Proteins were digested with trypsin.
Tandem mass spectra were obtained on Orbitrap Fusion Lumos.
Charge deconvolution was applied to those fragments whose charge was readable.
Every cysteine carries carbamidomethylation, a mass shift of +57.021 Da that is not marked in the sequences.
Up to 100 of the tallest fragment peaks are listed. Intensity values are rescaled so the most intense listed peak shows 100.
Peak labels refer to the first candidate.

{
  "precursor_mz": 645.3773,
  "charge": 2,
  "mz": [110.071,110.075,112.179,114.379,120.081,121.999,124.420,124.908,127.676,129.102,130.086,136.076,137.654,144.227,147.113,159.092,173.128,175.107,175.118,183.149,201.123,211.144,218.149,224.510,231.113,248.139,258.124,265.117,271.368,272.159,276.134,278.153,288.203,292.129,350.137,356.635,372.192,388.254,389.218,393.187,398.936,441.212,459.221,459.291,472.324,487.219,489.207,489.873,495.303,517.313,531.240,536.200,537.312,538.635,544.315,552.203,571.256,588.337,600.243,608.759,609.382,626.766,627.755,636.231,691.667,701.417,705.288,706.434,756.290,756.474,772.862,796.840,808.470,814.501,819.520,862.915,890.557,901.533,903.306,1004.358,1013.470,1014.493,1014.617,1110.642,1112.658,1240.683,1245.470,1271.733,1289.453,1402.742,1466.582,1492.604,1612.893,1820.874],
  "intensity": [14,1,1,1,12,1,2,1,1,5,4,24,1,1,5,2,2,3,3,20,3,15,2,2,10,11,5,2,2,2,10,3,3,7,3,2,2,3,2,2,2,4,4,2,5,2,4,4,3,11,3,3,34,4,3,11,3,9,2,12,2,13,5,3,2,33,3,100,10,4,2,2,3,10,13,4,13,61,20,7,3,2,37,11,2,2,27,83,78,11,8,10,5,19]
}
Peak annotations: imm(F) (120.081), y1-18 (129.102), y1-17 (130.086), y1 (147.113), y2-17 (201.123), y2 (218.149), a2 (248.139), b2-18 (258.124), b2 (276.134), b3-17 (372.192), y4 (388.254), b3 (389.218), b4-17 (459.221), y5 (459.291), y6 (588.337), y7 (701.417), y8 (814.501), y9 (901.533), y10 (1014.617)
Suggested sequence: QFISILEAGIAK
Assignment confidence: 99%
Mods: none
Theoretical neutral mass: 1288.7391 Da
Mass error: +0.7 ppm
Matched intensity: 24%
Cleavages seen: 9 of 11
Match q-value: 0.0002
Observed mass: 1288.740 Da